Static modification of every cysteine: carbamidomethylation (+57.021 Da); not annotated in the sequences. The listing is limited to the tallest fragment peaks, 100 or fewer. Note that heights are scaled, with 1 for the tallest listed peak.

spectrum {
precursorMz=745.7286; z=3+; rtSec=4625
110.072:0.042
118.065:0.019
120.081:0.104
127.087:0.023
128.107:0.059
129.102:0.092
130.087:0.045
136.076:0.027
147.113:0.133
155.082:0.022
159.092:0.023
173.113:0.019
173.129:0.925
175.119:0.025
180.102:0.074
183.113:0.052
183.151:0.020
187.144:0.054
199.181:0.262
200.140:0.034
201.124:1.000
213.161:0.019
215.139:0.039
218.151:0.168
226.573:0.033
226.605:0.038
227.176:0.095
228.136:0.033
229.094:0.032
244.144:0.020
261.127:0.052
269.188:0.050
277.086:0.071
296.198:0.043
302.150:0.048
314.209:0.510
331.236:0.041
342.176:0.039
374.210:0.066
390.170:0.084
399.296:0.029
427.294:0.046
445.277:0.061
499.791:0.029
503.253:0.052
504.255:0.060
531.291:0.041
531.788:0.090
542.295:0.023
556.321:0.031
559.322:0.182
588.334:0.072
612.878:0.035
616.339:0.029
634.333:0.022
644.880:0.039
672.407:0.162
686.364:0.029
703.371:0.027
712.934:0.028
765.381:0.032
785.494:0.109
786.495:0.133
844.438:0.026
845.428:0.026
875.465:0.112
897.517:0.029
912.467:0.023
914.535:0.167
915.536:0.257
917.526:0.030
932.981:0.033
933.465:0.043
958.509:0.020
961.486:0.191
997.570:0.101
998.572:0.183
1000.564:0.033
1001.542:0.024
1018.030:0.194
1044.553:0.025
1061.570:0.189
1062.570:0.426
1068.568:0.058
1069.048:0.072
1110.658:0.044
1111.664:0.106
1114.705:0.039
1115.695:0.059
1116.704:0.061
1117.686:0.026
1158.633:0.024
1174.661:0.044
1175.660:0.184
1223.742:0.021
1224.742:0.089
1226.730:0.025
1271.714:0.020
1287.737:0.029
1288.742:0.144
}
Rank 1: VTLGDSGVRPLEVFMCSIVR
ID confidence: 0.90
Modifications: only the fixed ones
Formula: C97H163N27O29S2
Precursor error: +3.9 ppm
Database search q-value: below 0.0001
Source protein: Small COPII coat GTPase SAR1B (SAR1B, Q01474)
Position in protein: 158-177
Stretches of unproven order: S6-F14, C16-V19
Ions assigned: 120.08 imm. F, 173.13 a2, 175.12 y1, 183.11 b2-H2O, 201.12 b2, 296.20 b3-H2O, 314.21 b3, 634.33 y5, 765.38 y6, 875.47 y15^2, 932.98 y16^2, 961.49 y17^2, 1018.03 y18^2, 1068.57 y19^2
Probable second peptide in the scan: TVLIM(ox)ELINNIAK (2+), giving 147.11 y1, 218.15 y2, 331.24 y3, 427.29 b4, 445.28 y4, 559.32 y5, 672.41 y6, 703.37 b6, 785.49 y7, 914.54 y8, 1061.57 y9, 1174.66 y10, 1287.74 y11

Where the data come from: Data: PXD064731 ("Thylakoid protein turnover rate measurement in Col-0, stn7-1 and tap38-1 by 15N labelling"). Species: Arabidopsis thaliana. Sample details: strain: Col-0; genotype: wild type; treatment: 15N metabolic labelling. The protease here was trypsin. Precursors were fragmented using HCD; instrument: Orbitrap Exploris 240.